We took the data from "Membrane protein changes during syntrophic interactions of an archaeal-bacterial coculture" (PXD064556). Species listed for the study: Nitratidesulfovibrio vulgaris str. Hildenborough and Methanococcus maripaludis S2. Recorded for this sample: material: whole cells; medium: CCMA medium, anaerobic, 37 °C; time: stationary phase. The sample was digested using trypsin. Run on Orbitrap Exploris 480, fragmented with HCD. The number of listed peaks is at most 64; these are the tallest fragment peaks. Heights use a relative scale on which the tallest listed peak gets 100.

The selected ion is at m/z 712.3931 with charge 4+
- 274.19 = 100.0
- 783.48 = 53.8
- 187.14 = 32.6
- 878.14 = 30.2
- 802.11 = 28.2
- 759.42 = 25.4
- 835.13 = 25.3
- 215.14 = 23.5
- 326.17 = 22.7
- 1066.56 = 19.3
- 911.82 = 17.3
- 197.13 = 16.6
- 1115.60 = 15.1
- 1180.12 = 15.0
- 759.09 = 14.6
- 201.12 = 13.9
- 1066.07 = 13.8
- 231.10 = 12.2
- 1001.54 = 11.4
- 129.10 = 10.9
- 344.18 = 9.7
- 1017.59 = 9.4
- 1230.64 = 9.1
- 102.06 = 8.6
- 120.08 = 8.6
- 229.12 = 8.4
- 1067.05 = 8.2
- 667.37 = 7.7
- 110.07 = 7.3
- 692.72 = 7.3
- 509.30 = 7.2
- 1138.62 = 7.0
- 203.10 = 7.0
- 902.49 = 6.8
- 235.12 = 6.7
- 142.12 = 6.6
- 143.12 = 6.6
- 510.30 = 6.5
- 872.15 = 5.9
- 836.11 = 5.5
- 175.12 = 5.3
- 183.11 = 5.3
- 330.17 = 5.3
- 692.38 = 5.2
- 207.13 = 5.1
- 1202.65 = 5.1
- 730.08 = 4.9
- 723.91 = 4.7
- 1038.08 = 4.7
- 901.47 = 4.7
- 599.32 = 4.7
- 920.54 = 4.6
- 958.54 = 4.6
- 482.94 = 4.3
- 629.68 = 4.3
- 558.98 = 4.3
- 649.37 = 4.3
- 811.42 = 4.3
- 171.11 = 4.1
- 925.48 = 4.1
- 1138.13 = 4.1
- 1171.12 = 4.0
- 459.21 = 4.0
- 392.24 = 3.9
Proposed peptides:
1. ITEVESLESTLREALASPHPAIIDVR	0.99
Molecular formula: C124H208N34O42 | Theoretical neutral mass: 2845.5185 Da | Precursor error: +8.7 ppm | Species: Nitratidesulfovibrio vulgaris | Measured neutral mass: 2845.543 Da
Labelled peaks: 102.06 imm(E) | 110.07 imm(H) | 175.12 y1 | 183.11 SL-H2O internal | 187.14 a2 | 197.13 b2-H2O | 201.12 SL internal | 203.10 TE-CO internal | 207.13 PH-CO internal | 215.14 b2 | 229.12 EV internal | 231.10 TE internal | 235.12 PH internal | 274.19 y2 | 326.17 b3-H2O | 330.17 TEV internal | 344.18 b3 | 392.24 y7++ | 459.21 TEVE internal | 509.30 y9++ | 510.30 PAIID internal | 649.37 y18+++ | 692.38 y19+++ | 692.72 y19+++ M+1 | 730.08 y20+++ | 759.09 y21+++ | 759.42 y21+++ M+1 | 783.48 y7 | 802.11 y22+++ | 835.13 y23+++ | 878.14 y24+++ | 901.47 b8 | 911.82 y25+++ | 920.54 y8 | 1017.59 y9 | 1038.08 y19++ | 1138.13 y21++ | 1138.62 y21++ M+1 | 1202.65 y22++